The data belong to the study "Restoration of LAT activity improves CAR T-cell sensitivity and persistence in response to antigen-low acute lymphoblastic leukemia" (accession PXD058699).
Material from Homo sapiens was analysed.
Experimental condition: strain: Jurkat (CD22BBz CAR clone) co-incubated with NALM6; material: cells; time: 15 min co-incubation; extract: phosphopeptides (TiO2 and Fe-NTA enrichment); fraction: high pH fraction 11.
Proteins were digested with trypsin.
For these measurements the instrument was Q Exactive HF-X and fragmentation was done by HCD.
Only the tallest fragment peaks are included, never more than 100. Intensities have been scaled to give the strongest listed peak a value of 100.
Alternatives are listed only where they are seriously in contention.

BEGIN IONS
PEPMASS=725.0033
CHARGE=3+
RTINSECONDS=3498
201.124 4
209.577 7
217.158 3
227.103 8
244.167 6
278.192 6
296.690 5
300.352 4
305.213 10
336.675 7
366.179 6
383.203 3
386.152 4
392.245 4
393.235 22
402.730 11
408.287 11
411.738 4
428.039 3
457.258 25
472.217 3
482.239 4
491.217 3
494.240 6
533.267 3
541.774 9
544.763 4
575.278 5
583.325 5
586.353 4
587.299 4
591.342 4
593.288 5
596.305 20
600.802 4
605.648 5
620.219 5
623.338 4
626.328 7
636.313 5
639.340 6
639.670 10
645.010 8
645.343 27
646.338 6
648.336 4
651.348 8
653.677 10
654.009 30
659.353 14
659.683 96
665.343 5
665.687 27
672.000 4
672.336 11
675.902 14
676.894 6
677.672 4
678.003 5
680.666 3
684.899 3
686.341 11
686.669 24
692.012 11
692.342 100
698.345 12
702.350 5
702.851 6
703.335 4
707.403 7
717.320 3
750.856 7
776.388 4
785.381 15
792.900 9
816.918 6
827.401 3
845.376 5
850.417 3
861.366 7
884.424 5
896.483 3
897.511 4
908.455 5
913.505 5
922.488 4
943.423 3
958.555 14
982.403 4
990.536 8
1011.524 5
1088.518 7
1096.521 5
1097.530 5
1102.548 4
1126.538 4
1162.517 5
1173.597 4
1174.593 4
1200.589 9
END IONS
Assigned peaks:
- 278.192: y2
- 913.505: y6
- 457.258: y6(2+)
- 596.305: y8(2+)
- 702.350: y10(2+)
- 982.403: b7
- 586.353: y4-NH3
- 896.483: y6-NH3
- 1011.524: y7-NH3
- 1173.597: y8-H2O
- 1174.593: y8-NH3
- 587.299: y8-H2O(2+)
- 785.381: y12-H3PO4(2+)
- 408.287: b3-H3PO4
- 672.336: b5-H3PO4
- 336.675: b5-H3PO4(2+)
- 884.424: b7-H3PO4
- 1162.517: b9-H3PO4
- 692.342: parent-H3PO4(3+)
- 702.851: y10(2+) M+1
Ranked matches:
1. R[Label:13C(6)]R[Label:13C(6)]T[Phospho]PS[Phospho]PDYDFYYR[Label:13C(6)]PR[Label:13C(6)] (prob. 75%)
Measured neutral mass: 2171.988 Da